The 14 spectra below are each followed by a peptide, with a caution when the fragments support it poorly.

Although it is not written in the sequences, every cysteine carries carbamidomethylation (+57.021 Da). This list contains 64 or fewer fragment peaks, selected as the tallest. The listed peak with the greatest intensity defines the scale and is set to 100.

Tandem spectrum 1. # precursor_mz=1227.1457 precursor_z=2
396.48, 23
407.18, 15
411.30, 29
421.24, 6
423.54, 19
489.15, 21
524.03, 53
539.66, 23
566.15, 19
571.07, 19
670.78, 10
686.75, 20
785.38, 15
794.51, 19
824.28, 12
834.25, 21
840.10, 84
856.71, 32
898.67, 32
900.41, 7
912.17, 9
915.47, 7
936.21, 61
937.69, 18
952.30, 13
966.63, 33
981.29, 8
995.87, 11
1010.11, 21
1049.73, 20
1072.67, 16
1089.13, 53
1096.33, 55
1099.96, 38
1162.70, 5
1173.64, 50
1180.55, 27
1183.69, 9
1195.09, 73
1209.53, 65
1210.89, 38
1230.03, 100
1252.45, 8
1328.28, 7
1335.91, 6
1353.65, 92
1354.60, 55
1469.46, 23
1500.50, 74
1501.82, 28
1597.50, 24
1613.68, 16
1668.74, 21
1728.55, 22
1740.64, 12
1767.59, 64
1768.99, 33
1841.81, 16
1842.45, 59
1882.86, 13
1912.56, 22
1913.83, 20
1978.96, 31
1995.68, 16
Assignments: b5-NH3 at 524.03; y5 at 571.07; y7 at 785.38; b8 at 840.10; b9-NH3 at 936.21; y12 at 1353.65; y12 isotope at 1354.60; b13 at 1469.46; y13 at 1500.50; b14 at 1597.50; y14 at 1613.68; b15 at 1668.74; y15 at 1728.55; b16 at 1767.59; y16 at 1841.81; b17 at 1882.86; b18 at 1995.68
Candidates:
#1 NLEALALDLM(ox)E(me)PEQAVDLTLPK | 0.80
#2 NLEALALDLM(ox)EPE(me)QAVDLTLPK | 0.10
Positional isomers that this scan does not fully resolve.

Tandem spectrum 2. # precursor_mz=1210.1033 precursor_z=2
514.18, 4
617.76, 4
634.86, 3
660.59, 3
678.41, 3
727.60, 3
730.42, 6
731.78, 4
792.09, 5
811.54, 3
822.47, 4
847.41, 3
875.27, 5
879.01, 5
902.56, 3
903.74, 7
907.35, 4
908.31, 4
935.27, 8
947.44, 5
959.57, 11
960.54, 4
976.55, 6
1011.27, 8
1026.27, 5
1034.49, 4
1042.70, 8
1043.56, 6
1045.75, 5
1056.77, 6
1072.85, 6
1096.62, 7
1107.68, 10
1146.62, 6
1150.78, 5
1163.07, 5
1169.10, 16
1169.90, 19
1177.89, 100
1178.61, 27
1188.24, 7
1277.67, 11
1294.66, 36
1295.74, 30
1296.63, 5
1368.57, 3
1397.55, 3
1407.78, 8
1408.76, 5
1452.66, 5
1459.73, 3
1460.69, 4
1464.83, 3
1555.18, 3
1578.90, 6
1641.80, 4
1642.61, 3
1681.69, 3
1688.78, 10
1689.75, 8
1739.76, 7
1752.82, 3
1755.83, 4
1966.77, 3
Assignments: y6 at 730.42; b8-NH3 at 847.41; y8 at 902.56; y9 at 959.57; y9 isotope at 960.54; b10-NH3 at 1107.68; y12-NH3 at 1277.67; y12 at 1294.66; y12 isotope at 1295.74; y13 at 1407.78; y13 isotope at 1408.76; b13 at 1459.73; y15 at 1641.80; y15 isotope at 1642.61; b16 at 1688.78; b16 isotope at 1689.75; y16 at 1755.83
Candidates:
#1 GYLTDLNSM(ox)IPTHGGDINDIKK selected as M+1 | 0.99
PTMs: oxidation on M9 | Calculated monoisotopic mass: 2417.1897 Da | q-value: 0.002

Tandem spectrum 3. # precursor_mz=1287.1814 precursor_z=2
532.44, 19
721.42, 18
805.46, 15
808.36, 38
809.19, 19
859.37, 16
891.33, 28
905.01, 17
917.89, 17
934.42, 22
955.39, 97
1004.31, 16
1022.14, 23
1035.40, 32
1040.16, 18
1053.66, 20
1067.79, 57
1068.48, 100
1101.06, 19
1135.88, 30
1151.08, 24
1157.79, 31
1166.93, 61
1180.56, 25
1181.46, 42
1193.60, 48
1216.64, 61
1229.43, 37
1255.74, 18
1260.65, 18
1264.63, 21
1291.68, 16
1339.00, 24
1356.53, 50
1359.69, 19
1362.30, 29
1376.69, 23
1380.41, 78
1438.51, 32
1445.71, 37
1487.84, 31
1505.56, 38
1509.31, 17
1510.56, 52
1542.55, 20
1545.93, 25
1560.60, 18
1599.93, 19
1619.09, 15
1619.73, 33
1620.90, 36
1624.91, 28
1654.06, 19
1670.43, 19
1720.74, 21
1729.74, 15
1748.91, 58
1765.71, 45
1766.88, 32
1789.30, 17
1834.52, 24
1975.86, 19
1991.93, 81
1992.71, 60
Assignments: y6 at 721.42; b7-NH3 at 805.46; y7 at 808.36; y7 isotope at 809.19; y8 at 955.39; y18 2+ at 1053.66; y9 at 1068.48; y19-H2O 2+ at 1101.06; y20 2+ at 1166.93; y10 at 1181.46; b11 at 1264.63; y12 at 1438.51; b13 at 1505.56; b15 at 1765.71; b15 isotope at 1766.88; y17 at 1991.93
Candidates:
#1 LQLLNPE(me)IEAEQILM(ox)SPNSYIK | 0.75
#2 LQLLNPEIE(me)AEQILM(ox)SPNSYIK | 0.10
Positional isomers that this scan does not fully resolve.

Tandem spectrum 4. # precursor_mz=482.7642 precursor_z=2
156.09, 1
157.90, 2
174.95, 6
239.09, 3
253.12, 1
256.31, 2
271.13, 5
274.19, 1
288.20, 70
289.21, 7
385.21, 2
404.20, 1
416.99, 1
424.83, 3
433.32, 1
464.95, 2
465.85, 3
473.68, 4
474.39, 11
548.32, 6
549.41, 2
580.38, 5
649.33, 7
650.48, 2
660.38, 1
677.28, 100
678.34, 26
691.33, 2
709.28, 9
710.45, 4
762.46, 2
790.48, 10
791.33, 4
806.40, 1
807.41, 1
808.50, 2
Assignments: y1 at 174.95; b2-NH3 at 239.09; y2-NH3 at 271.13; y2 at 288.20; p-H2O 2+ at 473.68; b4 at 548.32; b4 isotope at 549.41; y4 at 580.38; a5 at 649.33; b5 at 677.28; b5 isotope at 678.34; y5-H2O at 691.33; y5 at 709.28; y5 isotope at 710.45; b6 at 790.48; b6 isotope at 791.33
Candidates:
#1 VREYELR | 0.90
PTMs: none | Calculated monoisotopic mass: 963.5138 Da

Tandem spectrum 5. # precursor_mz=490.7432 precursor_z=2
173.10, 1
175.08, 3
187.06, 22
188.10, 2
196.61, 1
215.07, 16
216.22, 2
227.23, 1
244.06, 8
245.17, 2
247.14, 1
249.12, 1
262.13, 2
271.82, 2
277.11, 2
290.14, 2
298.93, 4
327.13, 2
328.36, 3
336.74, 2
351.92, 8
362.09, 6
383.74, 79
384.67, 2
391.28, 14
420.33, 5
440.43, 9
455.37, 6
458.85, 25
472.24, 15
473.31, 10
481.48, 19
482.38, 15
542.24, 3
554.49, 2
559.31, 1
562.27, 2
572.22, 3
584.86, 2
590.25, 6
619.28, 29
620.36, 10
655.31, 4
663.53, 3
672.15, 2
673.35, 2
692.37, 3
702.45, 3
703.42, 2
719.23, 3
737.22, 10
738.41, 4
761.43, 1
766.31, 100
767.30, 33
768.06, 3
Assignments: nothing assigned
Candidates: none found

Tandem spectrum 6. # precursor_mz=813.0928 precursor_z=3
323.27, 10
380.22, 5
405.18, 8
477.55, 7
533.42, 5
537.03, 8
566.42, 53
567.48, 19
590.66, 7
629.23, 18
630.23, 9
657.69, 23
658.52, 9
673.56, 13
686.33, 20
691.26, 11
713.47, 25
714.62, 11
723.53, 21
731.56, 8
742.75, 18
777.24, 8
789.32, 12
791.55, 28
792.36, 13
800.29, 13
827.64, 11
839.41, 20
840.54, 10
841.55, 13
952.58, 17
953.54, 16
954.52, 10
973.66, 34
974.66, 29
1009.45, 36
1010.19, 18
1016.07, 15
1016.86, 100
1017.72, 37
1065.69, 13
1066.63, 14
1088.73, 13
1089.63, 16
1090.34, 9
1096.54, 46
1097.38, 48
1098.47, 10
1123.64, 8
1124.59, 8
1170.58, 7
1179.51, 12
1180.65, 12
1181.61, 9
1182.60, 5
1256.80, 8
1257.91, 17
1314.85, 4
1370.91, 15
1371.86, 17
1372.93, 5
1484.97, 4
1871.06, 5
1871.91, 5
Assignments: nothing assigned
Candidates: unknown

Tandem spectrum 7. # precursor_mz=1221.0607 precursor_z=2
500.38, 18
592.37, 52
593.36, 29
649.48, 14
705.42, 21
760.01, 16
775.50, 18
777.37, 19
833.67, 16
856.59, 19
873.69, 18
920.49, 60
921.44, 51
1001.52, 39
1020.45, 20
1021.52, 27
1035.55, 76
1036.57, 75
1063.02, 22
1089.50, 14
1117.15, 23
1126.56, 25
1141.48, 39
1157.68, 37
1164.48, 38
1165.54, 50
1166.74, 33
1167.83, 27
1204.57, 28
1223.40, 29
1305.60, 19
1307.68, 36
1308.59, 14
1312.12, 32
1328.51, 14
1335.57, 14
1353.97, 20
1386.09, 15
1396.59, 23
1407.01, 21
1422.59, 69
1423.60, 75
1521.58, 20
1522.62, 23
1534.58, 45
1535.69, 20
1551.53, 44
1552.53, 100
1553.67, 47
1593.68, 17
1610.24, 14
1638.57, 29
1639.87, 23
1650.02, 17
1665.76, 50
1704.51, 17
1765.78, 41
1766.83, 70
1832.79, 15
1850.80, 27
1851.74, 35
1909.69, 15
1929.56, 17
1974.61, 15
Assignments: y5 at 592.37; y6 at 705.42; b7 at 777.37; y7 at 833.67; y8 at 920.49; b9-H2O at 1001.52; y9 at 1035.55; y10 at 1164.48; y11 at 1307.68; y11 isotope at 1308.59; y12 at 1422.59; y12 isotope at 1423.60; b13 at 1521.58; b13 isotope at 1522.62; y13 at 1551.53; y15 at 1765.78; b16-NH3 at 1832.79
Candidates:
#1 VLGENYTLEDE(me)EDSQICTVGR | 0.85
PTMs: methylation on E11 | Calculated monoisotopic mass: 2440.1064 Da | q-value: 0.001

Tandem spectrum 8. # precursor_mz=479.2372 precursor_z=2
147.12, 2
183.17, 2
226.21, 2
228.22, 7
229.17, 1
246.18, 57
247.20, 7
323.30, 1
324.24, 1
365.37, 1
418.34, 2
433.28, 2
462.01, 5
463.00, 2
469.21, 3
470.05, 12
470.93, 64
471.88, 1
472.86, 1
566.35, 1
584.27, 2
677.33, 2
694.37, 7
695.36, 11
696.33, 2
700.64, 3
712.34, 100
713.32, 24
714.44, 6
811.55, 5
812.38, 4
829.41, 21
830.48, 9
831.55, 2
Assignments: y1 at 147.12; b2-H2O at 226.21; y2-H2O at 228.22; y2 at 246.18; p-H2O 2+ at 470.05; b5-H2O at 694.37; b5-NH3 at 695.36; b5 at 712.34; b5 isotope at 713.32; y6 at 829.41; y6 isotope at 830.48
Candidates:
#1 KDW(kyn)YDVK | 0.80

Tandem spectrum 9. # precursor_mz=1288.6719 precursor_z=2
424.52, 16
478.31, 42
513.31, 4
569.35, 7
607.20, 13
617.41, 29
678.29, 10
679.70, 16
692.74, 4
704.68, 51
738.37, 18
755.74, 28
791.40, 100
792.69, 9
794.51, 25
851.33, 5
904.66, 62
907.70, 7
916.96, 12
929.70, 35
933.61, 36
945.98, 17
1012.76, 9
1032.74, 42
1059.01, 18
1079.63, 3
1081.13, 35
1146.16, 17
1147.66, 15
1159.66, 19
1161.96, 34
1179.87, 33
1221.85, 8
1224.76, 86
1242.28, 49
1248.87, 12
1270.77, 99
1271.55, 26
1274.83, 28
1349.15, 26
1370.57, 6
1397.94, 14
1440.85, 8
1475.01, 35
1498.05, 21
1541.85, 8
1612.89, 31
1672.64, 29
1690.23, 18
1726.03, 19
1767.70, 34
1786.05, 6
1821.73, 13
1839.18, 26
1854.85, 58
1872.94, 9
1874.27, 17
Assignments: b5-H2O at 478.31; y5-NH3 at 513.31; y6 at 617.41; y7 at 704.68; b7 at 738.37; y8 at 791.40; y9 at 904.66; y10 at 1032.74; b10 at 1079.63; y11 at 1179.87; b12 at 1397.94; y13 at 1498.05; y14 at 1612.89; y15 at 1726.03; b15 at 1786.05; y16 at 1839.18
Candidates:
#1 LLTAPELILDQW(kyn)FQLSSSGPNSR | 0.40

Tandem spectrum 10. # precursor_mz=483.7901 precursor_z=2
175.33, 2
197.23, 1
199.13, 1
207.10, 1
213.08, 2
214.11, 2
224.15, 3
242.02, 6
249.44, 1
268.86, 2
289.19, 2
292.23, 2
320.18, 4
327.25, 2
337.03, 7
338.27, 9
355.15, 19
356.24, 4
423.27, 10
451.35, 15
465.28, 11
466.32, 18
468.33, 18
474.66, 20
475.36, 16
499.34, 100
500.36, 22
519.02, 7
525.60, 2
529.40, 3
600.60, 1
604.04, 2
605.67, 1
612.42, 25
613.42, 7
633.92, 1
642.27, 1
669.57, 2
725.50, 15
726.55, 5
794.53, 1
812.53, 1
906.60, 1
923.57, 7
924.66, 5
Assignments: b2-H2O at 224.15; b2 at 242.02; y2 at 289.19; a3 at 327.25; b3-NH3 at 338.27; b3 at 355.15; b3 isotope at 356.24; b4-NH3 at 451.35; b4 at 468.33; p-H2O 2+ at 474.66; y4 at 499.34; y4 isotope at 500.36; y5 at 612.42; y5 isotope at 613.42; y6 at 725.50; y6 isotope at 726.55
Candidates:
#1 (+26)-QSLLPINR | 0.90
PTMs: an acetaldehyde adduct on the N-terminus | Calculated monoisotopic mass: 965.5658 Da | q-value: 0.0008

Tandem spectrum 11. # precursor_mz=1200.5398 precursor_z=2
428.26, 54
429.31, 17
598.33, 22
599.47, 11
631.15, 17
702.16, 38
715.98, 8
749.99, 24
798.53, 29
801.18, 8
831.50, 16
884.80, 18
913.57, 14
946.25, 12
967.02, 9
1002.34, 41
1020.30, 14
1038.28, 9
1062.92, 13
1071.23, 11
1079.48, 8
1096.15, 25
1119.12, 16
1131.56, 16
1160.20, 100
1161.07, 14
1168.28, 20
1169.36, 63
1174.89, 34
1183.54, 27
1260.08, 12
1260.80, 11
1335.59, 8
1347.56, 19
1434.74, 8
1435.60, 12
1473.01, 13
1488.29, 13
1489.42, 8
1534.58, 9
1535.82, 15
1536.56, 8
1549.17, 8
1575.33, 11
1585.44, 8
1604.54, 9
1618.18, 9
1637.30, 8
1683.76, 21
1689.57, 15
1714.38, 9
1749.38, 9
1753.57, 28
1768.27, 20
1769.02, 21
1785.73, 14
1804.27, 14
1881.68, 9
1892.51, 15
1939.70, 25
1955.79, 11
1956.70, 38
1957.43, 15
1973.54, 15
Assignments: y4 at 428.26; y4 isotope at 429.31; y6 at 598.33; y6 isotope at 599.47; y8 at 798.53; y20 2+ at 1079.48; y15 at 1534.58; b14-NH3 at 1585.44; b15 at 1689.57; y17 at 1769.02; b16-NH3 at 1785.73; b18-NH3 at 1955.79
Candidates:
#1 QDMEQAM(diox)TSSEM(ox)ANSLGLPALK | 0.40

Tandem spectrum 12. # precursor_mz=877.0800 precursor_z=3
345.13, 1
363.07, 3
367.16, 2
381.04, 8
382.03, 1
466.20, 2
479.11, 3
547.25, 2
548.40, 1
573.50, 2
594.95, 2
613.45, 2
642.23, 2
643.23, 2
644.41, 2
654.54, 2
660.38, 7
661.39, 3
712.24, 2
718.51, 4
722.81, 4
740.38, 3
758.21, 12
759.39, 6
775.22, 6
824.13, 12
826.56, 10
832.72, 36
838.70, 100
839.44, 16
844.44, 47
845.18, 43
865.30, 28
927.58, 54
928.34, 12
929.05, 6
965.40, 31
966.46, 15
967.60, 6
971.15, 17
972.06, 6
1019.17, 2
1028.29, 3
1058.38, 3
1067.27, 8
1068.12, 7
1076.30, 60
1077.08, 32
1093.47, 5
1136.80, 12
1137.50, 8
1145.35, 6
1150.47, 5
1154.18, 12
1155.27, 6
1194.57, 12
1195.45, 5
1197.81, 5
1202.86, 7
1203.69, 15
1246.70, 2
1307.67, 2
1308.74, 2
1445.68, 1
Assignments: b4-H3PO4 at 381.04; b4-H3PO4 isotope at 382.03; b4 at 479.11; y12 2+ at 654.54; b14 2+ at 718.51; y13 2+ at 722.81; b7-H2O at 758.21; b7-H2O isotope at 759.39; b16-H2O 2+ at 824.13; b17-H3PO4 2+ or b16 2+ at 832.72; p-H3PO4 3+ at 844.44; y18 2+ at 927.58; y9 at 965.40; y9 isotope at 966.46; y19 2+ at 971.15; y21 2+ at 1076.30; y10 at 1093.47; y23-H3PO4 2+ at 1154.18; y11 at 1194.57; y11 isotope at 1195.45; y24-H3PO4 2+ at 1197.81; y24 2+ at 1246.70; y12 at 1307.67
Candidates:
#1 HSSS(ph)PLSPGGPTHLTKPTTTSSSER | 0.80
#2 HSS(ph)SPLSPGGPTHLTKPTTTSSSER | 0.15
#3 HS(ph)SSPLSPGGPTHLTKPTTTSSSER | 0.05
Positional isomers that this scan does not fully resolve.

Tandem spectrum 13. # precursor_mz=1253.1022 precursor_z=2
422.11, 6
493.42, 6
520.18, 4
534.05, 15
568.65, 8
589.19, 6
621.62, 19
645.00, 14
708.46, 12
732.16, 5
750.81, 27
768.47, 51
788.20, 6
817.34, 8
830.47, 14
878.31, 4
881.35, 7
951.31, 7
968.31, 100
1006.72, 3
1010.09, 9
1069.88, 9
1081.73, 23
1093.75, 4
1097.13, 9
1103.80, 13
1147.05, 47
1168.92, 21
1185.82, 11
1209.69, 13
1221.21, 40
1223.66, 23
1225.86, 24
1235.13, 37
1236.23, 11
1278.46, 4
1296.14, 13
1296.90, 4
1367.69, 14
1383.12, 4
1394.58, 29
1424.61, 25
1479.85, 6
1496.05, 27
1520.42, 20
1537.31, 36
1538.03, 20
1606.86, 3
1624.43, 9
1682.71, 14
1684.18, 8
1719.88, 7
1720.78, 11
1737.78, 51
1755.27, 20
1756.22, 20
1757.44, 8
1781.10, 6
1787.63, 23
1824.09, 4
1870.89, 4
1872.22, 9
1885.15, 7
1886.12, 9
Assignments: y3 at 422.11; y4 at 493.42; y5 at 621.62; y6 at 768.47; y7 at 881.35; y8 at 968.31; y9 at 1081.73; b10-H2O at 1093.75; y20 2+ at 1147.05; y10 at 1209.69; b13 at 1424.61; y13 at 1496.05; b14 at 1538.03; b15-H2O at 1606.86; b16-H2O at 1719.88; b16-NH3 at 1720.78; b16 at 1737.78; y16 at 1870.89; b17 at 1885.15; b17 isotope at 1886.12
Candidates:
#1 (ac)-AVTGYTDPYTGQQISLFQAM(ox)QK | 0.90
PTMs: acetylation on the N-terminus and oxidation on M20 | Calculated monoisotopic mass: 2504.1893 Da | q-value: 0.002

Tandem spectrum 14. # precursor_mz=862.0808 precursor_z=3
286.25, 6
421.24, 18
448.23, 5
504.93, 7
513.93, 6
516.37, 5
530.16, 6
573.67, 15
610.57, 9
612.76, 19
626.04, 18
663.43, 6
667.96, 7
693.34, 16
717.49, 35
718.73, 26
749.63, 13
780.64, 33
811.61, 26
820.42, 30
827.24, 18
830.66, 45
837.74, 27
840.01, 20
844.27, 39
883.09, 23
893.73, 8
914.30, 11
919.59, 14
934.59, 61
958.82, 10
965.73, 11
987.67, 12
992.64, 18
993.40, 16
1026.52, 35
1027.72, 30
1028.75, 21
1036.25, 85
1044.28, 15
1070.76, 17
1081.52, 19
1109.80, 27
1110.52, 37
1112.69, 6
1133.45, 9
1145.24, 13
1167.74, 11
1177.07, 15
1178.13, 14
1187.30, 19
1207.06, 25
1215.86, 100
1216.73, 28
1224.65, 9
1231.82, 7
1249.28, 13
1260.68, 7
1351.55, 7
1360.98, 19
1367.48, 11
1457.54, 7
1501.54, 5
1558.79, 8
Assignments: y3-NH3 at 286.25; y12 2+ at 513.93; y6 at 516.37; y7 at 573.67; y9 at 717.49; y17 2+ at 827.24; y10 at 830.66; b17 2+ at 934.59; y20 2+ at 992.64; y12 at 1026.52; y21 2+ at 1036.25; b21 2+ at 1070.76; y22 2+ at 1109.80; b24 2+ at 1177.07; y24 2+ at 1215.86; y14 at 1224.65; b13 at 1457.54; b14 at 1558.79
Candidates:
#1 GPPDFSSDEERE(me)PTPVLGSGAAAAGR | 0.35
#2 GPPDFSSDEE(me)REPTPVLGSGAAAAGR | 0.30
#3 GPPDFSSDEER(me)EPTPVLGSGAAAAGR | 0.10
#4 GPPDFSSDE(me)EREPTPVLGSGAAAAGR | 0.10
Positional isomers that this scan does not fully resolve.

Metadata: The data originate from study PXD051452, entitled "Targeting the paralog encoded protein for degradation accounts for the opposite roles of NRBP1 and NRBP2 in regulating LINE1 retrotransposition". The sample was taken from Homo sapiens. The study asks how the paralogous pseudokinases NRBP1 and NRBP2 regulate LINE1 retrotransposition. Endogenous NRBP1/2 was immunoprecipitated from MCF-7 cells with an antibody recognising both proteins and compared with a normal rabbit IgG control, in three replicates, to define the interactome. Protein digestion was performed with trypsin. Fragment m/z values are accurate only to about 0.5.